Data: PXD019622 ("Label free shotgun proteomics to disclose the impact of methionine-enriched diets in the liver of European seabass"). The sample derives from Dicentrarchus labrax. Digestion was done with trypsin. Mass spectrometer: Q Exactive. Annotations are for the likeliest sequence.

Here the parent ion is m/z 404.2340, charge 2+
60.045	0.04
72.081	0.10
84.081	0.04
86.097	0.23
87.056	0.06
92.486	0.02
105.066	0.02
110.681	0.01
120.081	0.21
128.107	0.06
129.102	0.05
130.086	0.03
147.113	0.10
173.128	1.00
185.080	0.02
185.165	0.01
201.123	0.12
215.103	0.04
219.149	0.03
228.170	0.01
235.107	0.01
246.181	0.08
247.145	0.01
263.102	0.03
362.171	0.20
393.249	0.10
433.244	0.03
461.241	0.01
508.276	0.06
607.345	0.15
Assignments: a(2) at 173.128, imm(L/I) at 86.097, imm(F) at 120.081, int(VDF) at 362.171, y(5) at 607.345, b(2) at 201.123, imm(V) at 72.081, y(3) at 393.249, y(1) at 147.113, y(2) at 246.181, y(4) at 508.276, y(1)-H2O at 129.102, int(VD) at 215.103, a(1) at 60.045, imm(K-NH3) at 84.081, y(1)-NH3 at 130.086, int(DF) at 263.102, int(FV-CO) at 219.149, int(VDFV) at 461.241, y(2)-H2O at 228.170, int(DF-CO) at 235.107, int(FV) at 247.145
Match: SIVDFVK, probability 0.99
PTMs: none
Formula: C38H62N8O11
Error: -0.4 ppm
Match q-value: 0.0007
Order taken from the database: S1-I2